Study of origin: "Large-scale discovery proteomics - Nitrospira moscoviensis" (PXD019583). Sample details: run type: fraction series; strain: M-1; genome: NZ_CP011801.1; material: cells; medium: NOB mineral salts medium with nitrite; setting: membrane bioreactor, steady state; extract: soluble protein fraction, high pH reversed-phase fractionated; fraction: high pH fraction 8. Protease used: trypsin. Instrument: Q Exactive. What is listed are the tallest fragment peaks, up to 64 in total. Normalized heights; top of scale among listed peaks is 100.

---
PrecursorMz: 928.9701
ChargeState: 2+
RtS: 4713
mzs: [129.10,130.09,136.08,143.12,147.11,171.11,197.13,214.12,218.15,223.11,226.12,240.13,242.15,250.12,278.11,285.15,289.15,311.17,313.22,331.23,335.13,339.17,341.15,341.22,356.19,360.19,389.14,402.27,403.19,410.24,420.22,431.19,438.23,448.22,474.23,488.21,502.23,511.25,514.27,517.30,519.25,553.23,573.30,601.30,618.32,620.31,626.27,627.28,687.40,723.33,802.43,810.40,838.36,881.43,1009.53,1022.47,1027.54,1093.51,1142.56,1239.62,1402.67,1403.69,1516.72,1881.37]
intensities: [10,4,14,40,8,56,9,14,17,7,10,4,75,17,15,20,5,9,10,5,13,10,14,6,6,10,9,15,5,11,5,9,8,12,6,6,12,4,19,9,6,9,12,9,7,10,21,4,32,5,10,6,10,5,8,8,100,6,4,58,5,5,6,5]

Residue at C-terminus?
K (lysine).

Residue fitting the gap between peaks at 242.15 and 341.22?
The difference is 99.07, which corresponds to valine (V), residue mass 99.07.

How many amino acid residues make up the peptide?
Residue count: 18.

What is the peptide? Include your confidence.
GIAVNYPDPQDGLDALAK [99%]

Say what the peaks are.
147.11  y1
218.15  y2
331.23  y3
402.27  y4
517.30  y5
687.40  y7
802.43  y8
1027.54  y10
514.27  y10++
1142.56  y11
1239.62  y12
620.31  y12++
1402.67  y13
1516.72  y14
171.11  b2
242.15  b3
341.22  b4
618.32  b6
129.10  y1-H2O
130.09  y1-NH3
313.22  y3-H2O
1009.53  y10-H2O
438.23  b5-NH3
601.30  b6-NH3
143.12  a2
214.12  VN internal
226.12  PQ internal
250.12  NY-CO internal
278.11  NY internal
285.15  AVN internal
341.15  DPQ internal
448.22  AVNY internal
474.23  VNYP internal
553.23  PDPQD internal
626.27  PQDGLD internal
136.08  Imm-Y